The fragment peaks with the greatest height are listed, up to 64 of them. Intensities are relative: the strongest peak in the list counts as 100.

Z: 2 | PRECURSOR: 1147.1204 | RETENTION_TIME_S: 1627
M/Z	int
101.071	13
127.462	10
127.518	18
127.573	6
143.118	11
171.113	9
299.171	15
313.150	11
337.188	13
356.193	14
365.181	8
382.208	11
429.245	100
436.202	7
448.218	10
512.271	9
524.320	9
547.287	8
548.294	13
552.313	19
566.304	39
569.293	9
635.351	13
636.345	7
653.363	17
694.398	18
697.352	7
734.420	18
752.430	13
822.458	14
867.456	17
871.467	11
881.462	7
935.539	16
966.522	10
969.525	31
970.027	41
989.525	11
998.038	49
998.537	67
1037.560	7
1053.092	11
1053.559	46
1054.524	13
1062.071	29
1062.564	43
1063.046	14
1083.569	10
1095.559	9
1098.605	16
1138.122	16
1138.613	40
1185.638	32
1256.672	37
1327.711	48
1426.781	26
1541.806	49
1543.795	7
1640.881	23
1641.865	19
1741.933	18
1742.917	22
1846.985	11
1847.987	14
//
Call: AVQGPVTVDVAASYLQKHPNAK (0.99)
Mods: none
Molecular formula: C102H165N29O31
Calculated monoisotopic mass: 2292.2226 Da
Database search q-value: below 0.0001
Species: Akkermansia muciniphila
Residues the ladder does not order: A1-V2, P5-V6, P19-K22
Labelled peaks:
ion	m/z
y4	429.245
y5	566.304
y6	694.398
y7	822.458
y8	935.539
y9	1098.605
y10	1185.638
y11	1256.672
y12	1327.711
y13	1426.781
y14	1541.806
y15	1640.881
y16	1741.933
y16²⁺	871.467
y18²⁺	969.525
y19²⁺	998.038
y20²⁺	1062.071
b2	171.113
b3	299.171
b4	356.193
b6	552.313
b7	653.363
b8	752.430
b9	867.456
b10	966.522
b11	1037.560
y19-NH3²⁺	989.525
y20-NH3²⁺	1053.559
b7-H2O	635.351
b8-H2O	734.420
b18-H2O	1846.985
a2	143.118
a6	524.320
p-H2O²⁺	1138.122
p-NH3²⁺	1138.613
internal VQGP	382.208
internal PVTVD	512.271
imm Q	101.071
y18²⁺ 13C	970.027
y19²⁺ 13C	998.537
y20²⁺ 13C	1062.564
b18-H2O 13C	1847.987

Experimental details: Species of origin: Akkermansia muciniphila ATCC BAA-835. The sample: strain: MucT (ATCC BAA-835); material: cells; medium: basal medium; treatment: vehicle control; time: 21 h. Digestion enzyme: trypsin. Instrument used: Orbitrap Exploris 480. Fragmentation used: HCD.